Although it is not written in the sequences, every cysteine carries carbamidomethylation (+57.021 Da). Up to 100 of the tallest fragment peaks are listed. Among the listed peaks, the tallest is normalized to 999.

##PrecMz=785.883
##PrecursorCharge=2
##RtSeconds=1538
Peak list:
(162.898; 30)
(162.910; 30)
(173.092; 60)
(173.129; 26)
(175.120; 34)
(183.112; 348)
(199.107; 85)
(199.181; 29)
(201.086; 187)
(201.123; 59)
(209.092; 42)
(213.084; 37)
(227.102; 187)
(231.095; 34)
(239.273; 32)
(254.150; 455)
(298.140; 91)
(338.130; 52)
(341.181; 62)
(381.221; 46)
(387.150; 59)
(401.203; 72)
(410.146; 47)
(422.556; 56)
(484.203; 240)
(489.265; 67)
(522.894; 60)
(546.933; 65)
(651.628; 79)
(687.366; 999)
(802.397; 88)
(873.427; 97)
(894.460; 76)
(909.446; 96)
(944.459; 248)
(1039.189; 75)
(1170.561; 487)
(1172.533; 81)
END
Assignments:
489.27,y5
687.37,y7 +PT
802.40,y8 +D
873.43,y9 +A
944.46,y10 +A
1170.56,y12 +PE
201.12,b2 +VT
401.20,b4 +AE
183.11,b2-H2O
254.15,b3-H2O
173.13,a2
173.09,internal TA
199.11,internal PT
201.09,internal AE
209.09,internal EP-H2O
213.08,internal DP
227.10,internal EP
298.14,internal AEP
341.18,internal PTAA
387.15,internal EAAD
484.20,internal PEAAD
Peptide: VTAEPEAADPTAAAEK (very likely)
Mods: none; Theoretical neutral mass: 1569.7522 Da; Explained intensity: 81%; Cleavages seen: 7 of 15; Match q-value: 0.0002

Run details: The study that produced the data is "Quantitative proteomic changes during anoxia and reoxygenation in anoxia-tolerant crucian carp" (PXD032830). Recorded for this sample: organism: Carassius carassius. The protease used was trypsin. What were the spectra measured on? Q Exactive.